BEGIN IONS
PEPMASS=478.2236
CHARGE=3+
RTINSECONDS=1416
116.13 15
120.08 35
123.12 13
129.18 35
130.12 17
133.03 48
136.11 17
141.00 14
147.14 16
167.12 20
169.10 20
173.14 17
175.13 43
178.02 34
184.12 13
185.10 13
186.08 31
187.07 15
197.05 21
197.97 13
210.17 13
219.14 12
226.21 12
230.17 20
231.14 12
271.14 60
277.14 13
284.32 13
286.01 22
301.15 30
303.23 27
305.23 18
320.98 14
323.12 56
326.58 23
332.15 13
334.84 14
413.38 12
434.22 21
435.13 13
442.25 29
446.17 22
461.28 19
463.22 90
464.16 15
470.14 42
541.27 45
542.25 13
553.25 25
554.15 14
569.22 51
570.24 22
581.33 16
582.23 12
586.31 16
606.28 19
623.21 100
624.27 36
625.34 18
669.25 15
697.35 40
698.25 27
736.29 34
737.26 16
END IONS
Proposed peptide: [Carbamidomethyl]-GAHFVQLC[Carbamidomethyl]C[Carbamidomethyl]QR
How sure: fair, 65%
Not ruled out: GAH[Carbamidomethyl]FVQLC[Carbamidomethyl]C[Carbamidomethyl]QR, speculative, 5%
Measured neutral mass: 1431.649 Da
Peaks accounted for (top candidate): 120.08 [immonium F]; 175.13 [y1]; 186.08 [b2]; 303.23 [y2]; 323.12 [b3]; 442.25 [a4]; 446.17 [y3-NH3]; 463.22 [y3]; 464.16 [y3 isotope]; 470.14 [b4]; 569.22 [b5]; 570.24 [b5 isotope]; 623.21 [y4]; 697.35 [b6]; 736.29 [y5]; 737.26 [y5 isotope]

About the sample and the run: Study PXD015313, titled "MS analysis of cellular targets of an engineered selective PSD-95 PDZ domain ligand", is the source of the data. The sample derives from Rattus norvegicus. The enzyme used for digestion was trypsin. Instrument: Orbitrap Fusion Lumos (fragmentation by HCD). Expect fragment mass errors of up to 0.5 m/z.